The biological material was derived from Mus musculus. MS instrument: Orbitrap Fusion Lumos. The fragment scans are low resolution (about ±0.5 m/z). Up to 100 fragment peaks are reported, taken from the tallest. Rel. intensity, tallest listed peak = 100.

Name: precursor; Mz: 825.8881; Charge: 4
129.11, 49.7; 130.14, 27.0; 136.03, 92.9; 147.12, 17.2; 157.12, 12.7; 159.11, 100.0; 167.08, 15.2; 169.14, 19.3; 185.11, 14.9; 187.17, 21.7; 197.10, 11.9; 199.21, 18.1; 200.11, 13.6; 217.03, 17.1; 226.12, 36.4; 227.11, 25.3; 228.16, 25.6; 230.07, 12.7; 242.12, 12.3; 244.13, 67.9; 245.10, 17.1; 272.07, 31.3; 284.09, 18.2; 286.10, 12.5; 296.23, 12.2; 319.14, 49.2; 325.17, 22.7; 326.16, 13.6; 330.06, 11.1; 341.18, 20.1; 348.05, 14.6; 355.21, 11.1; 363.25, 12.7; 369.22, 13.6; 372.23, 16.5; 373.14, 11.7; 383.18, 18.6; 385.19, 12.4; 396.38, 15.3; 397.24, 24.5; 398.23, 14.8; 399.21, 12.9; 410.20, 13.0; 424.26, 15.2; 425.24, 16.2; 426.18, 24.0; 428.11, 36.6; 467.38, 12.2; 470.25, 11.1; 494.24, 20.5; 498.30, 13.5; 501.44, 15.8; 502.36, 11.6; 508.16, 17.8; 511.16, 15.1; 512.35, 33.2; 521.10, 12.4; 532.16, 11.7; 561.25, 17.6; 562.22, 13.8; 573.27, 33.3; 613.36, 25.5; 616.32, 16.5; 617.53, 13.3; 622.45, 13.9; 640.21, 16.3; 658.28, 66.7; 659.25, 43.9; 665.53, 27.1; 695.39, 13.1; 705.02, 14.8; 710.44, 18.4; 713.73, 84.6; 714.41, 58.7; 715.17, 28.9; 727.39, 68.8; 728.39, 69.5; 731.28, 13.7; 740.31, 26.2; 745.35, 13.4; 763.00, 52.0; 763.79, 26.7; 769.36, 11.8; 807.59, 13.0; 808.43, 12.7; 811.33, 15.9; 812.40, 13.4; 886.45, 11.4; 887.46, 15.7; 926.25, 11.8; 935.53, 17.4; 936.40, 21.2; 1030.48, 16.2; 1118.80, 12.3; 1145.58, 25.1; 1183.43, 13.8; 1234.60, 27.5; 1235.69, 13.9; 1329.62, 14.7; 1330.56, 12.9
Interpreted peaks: 147.12 (y1); 244.13 (y2); 372.23 (y3); 501.44 (y4); 616.32 (y5); 745.35 (y6); 714.41 (y12²⁺); 763.00 (y13²⁺); 1183.43 (y20²⁺); 228.16 (b2); 325.17 (b3); 424.26 (b4); 935.53 (b9); 1234.60 (b12); 129.11 (y1-H2O); 226.12 (y2-H2O); 355.21 (y3-NH3); 1329.62 (y12-H3PO4); 573.27 (y10-H3PO4²⁺ or b11-H2O²⁺); 622.45 (y10²⁺ or a6); 713.73 (y18³⁺ or y13-H3PO4²⁺); 1030.48 (y9-H3PO4 or b10-H2O); 1145.58 (b11-H2O or y10-H3PO4); 159.11 (immonium W); 1235.69 (b12 M+1)
Suggested sequence: KVPVPEGLDLDAWINEPPSDS(ph)ESEDEKPK
Confidence: 0.55
Other contenders: KVPVPEGLDLDAWINEPPSDSES(ph)EDEKPK (confidence 0.40)
Source protein: AP-3 complex subunit delta-1 (Ap3d1, O54774); Protein's organism: Mus musculus; Measured neutral mass: 3299.523 Da